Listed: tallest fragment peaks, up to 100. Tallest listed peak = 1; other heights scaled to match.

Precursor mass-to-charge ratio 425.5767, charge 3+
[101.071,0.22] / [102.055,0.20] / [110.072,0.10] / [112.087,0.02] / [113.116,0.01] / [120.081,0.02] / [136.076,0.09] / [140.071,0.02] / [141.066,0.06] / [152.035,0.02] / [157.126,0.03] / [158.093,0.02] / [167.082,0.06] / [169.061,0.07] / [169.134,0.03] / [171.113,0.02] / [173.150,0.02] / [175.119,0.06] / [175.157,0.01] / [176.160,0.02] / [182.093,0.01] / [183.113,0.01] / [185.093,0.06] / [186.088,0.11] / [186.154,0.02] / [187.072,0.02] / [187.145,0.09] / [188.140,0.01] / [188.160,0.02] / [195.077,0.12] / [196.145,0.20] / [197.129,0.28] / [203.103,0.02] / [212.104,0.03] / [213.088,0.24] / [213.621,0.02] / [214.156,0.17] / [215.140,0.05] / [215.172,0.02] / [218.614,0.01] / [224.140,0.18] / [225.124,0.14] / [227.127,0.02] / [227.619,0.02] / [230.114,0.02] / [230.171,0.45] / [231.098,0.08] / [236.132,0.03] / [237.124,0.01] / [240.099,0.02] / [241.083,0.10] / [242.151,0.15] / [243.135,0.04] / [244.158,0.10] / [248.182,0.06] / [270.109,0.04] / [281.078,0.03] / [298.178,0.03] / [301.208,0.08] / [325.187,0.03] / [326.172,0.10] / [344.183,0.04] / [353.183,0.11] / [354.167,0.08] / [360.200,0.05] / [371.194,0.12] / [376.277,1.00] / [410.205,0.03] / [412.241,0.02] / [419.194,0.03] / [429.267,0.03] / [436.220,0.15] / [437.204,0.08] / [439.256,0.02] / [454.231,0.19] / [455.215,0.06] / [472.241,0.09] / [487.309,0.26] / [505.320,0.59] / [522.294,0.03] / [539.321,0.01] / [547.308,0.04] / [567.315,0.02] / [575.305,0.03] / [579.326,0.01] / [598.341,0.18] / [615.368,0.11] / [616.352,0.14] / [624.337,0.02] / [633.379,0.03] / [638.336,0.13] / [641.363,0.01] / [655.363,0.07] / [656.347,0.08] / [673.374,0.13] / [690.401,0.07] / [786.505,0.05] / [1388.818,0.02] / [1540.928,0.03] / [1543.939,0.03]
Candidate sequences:
1. QLETLGQEK[TMT6plex], 99%
Modifications: a TMT 6/10/11-plex tag on K9; Formula: C52[13C]4H96N13[15N]O19; Calculated monoisotopic mass: 1273.7081 Da; Precursor mass error: +0.2 ppm; Intensity explained: 67%; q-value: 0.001; Source protein: Keratin, type II cytoskeletal 8 (KRT8, P05787); Location: 150-158; Precursor neutral mass: 1273.708 Da; Residues whose order the peaks leave open: Q1-L2
Fragment matches:
| m/z | ion |
|---|---|
| 376.277 | y1 |
| 505.320 | y2 |
| 633.379 | y3 |
| 690.401 | y4 |
| 242.151 | b2 |
| 371.194 | b3 |
| 472.241 | b4 |
| 487.309 | y2-18 |
| 244.158 | y2-18^2+ |
| 615.368 | y3-18 |
| 616.352 | y3-17 |
| 673.374 | y4-17 |
| 224.140 | b2-18 |
| 225.124 | b2-17 |
| 353.183 | b3-18 |
| 354.167 | b3-17 |
| 454.231 | b4-18 |
| 455.215 | b4-17 |
| 567.315 | b5-18 |
| 624.337 | b6-18 |
| 101.071 | a1 |
| 214.156 | a2 |
| 158.093 | internal GQ-28 |
| 171.113 | internal LG |
| 186.088 | internal GQ |
| 187.145 | internal TL-28 |
| 197.129 | internal TL-18 |
| 203.103 | internal ET-28 |
| 213.088 | internal ET-18 |
| 215.140 | internal TL |
| 231.098 | internal ET |
| 243.135 | internal LE |
| 326.172 | internal LET-18 |
| 344.183 | internal LET |
| 102.055 | immonium E |
| 230.171 | whole tag |

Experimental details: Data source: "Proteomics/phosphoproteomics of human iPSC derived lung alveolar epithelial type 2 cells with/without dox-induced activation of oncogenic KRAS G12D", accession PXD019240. Taxon: Homo sapiens. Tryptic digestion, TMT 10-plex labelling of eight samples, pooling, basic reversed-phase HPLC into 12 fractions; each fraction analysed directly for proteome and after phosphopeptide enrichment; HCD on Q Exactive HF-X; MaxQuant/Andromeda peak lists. Sample details: strain: iPSC line with NKX2-1 GFP and SFTPC tdTomato reporters; material: iPSC-derived alveolar epithelial type 2 cells; genotype: doxycycline-inducible KRAS G12D in AAVS1; extract: whole proteome; tmt mix: doxycycline vs vehicle. The sample was digested using trypsin. Instrument for these spectra: Q Exactive HF-X. Processing: isotope clusters collapsed and converted to charge 1; other peaks left as measured.